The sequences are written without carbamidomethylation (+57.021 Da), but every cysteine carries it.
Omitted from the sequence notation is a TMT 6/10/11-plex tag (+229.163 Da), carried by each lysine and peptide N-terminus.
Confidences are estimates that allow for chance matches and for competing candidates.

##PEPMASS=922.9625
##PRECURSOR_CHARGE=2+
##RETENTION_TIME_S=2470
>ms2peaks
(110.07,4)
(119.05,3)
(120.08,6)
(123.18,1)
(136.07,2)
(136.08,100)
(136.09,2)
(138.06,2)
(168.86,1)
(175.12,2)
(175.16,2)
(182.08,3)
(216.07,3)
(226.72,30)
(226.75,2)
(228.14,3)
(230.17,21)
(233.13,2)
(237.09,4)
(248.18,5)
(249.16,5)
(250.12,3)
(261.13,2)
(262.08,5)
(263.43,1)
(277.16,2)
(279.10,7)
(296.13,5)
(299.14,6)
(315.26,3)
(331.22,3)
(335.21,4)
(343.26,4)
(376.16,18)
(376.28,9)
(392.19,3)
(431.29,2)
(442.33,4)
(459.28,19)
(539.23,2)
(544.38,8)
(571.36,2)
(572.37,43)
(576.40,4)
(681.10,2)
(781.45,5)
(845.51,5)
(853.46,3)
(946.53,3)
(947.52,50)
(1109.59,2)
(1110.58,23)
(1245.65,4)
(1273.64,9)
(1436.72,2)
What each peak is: 182.08 y1 +Y | 296.13 y2 +N | 331.22 b1 +T | 459.28 b2 +Q | 572.37 b3 +L | 947.52 b6 +PYD | 1110.58 b7 +Y | 1273.64 b8 +Y | 1436.72 b9 +Y | 279.10 y2-NH3 | 392.19 y3-NH3 | 431.29 a2 | 544.38 a3 | 1245.65 a8 | 228.14 internal LN | 233.13 internal PY-CO | 249.16 internal YL-CO | 261.13 internal PY | 277.16 internal YL | 376.16 internal PYD | 539.23 internal PYDY | 136.08 Y immonium | 230.17 cleaved tag
Sequence: TQLPYDYYYLNY (near certain)
Modified residues: only the fixed ones
Precursor mass error: +12.6 ppm
Measured neutral mass: 1843.910 Da
Peptide ends: one end was not made by the enzyme

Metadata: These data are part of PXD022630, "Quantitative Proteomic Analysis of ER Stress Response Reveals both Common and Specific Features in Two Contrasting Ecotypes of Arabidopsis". The sample was prepared from Arabidopsis thaliana. The enzyme used for digestion was trypsin. Instrument = Q Exactive; fragmentation = HCD.